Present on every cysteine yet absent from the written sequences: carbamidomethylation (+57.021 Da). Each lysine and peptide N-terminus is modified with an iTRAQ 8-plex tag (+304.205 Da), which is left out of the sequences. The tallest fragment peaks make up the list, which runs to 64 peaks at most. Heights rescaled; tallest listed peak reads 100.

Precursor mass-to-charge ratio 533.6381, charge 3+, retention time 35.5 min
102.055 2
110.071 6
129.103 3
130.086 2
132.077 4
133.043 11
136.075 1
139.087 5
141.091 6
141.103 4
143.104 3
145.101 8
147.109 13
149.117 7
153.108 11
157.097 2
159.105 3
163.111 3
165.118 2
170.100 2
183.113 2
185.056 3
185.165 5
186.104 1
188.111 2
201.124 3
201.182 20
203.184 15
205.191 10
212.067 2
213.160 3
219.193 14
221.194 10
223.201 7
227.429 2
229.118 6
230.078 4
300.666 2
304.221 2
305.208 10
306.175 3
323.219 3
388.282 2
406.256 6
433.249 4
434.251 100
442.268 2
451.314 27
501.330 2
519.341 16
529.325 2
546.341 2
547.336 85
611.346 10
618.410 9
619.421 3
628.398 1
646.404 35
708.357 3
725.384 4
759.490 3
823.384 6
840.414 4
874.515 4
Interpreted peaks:
* 102.055 = E immonium
* 133.043 = C(cam) immonium
* 185.165 = int. LV-CO
* 201.124 = int. LD-CO
* 213.160 = int. LV
* 229.118 = int. LD
* 230.078 = int. DN
* 305.208 = cleaved tag
* 306.175 = y2²⁺
* 406.256 = a1
* 434.251 = b1
* 451.314 = y1
* 519.341 = a2
* 529.325 = b2-H2O
* 547.336 = b2
* 611.346 = y2
* 618.410 = a3
* 628.398 = b3-H2O
* 646.404 = b3
* 708.357 = y3-NH3
* 725.384 = y3
* 759.490 = b4
* 823.384 = y4-NH3
* 840.414 = y4
* 874.515 = b5
Putative peptide: ELVLDNCK [99%]
Elemental formula: C55[13C]14H119N17[15N]2O21S
Theoretical neutral mass: 1597.8959 Da
Intensity explained: 65%
Bonds covered: 7 of 7
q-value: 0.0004
Observed mass: 1597.892 Da
Order not fixed by the main ion series: none

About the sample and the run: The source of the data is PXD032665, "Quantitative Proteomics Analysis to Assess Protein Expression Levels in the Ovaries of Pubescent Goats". The sample derives from Capra hircus. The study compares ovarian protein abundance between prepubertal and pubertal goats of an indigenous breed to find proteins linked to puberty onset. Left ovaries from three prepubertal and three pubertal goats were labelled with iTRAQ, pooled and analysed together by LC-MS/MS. Sample conditions: strain: Anhui white goat; material: ovary; itraq mix: prepubertal and pubertal ovaries. Protease for the digest: trypsin. The spectra were recorded on Q Exactive HF.